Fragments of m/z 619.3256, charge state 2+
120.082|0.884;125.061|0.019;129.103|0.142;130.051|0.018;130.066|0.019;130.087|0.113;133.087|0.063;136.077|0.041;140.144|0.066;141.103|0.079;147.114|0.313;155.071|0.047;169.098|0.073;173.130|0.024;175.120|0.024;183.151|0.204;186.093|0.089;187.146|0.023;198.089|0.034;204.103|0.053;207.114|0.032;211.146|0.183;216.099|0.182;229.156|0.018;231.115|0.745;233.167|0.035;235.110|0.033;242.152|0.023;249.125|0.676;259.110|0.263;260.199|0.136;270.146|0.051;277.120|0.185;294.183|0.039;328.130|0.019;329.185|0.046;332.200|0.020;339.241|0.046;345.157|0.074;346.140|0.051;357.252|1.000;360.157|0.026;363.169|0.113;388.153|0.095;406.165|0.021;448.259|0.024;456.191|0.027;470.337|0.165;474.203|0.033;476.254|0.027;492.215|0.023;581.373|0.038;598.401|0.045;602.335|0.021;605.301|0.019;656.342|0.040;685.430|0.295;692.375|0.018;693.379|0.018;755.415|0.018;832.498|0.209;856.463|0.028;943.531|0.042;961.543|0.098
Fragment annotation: 357.252: y3; 120.082: immonium F; 249.125: a2; 147.114: y1; 685.430: y6; 259.110: b2-H2O; 832.498: y7; 183.151: internal-LP-CO; 277.120: b2; 211.146: internal-LP; 216.099: internal-SQ; 470.337: y4; 129.103: y1-H2O; 260.199: y2; 363.169: internal-FSQ; 130.087: y1-NH3; 961.543: y8; 388.153: b3-H2O; 345.157: internal-FSQ-H2O; 329.185: internal-SQL; 339.241: y3-H2O; 598.401: y5; 943.531: y8-H2O; 581.373: y5-NH3; 198.089: internal-SQ-H2O; 235.110: internal-FS; 207.114: internal-FS-CO; 476.254: internal-FSQL; 242.152: internal-QL; 492.215: internal-EFSQ; 406.165: b3
Shortlist:
* EFEFSQLPLK [0.99]
Chemical formula: C59H88N12O17; Theoretical neutral mass: 1236.6390 Da; Intensity explained: 75%; Bond coverage: 8 of 9; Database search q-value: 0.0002; Protein: Signal recognition particle receptor subunit beta (SRPRB, Q9Y5M8); Observed mass: 1236.637 Da; Order not shown by the fragments: E1-F2

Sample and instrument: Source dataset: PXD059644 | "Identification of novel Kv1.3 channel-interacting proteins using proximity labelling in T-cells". The sample analysed here came from Homo sapiens. Conditions of this sample: strain: Jurkat clone E6-1; material: cells; medium: RPMI-1640 with 10% FBS. Proteins were cut into peptides with trypsin. Tandem mass spectra were obtained on Q Exactive. Processing: isotope clusters collapsed and converted to charge 1; other peaks left as measured.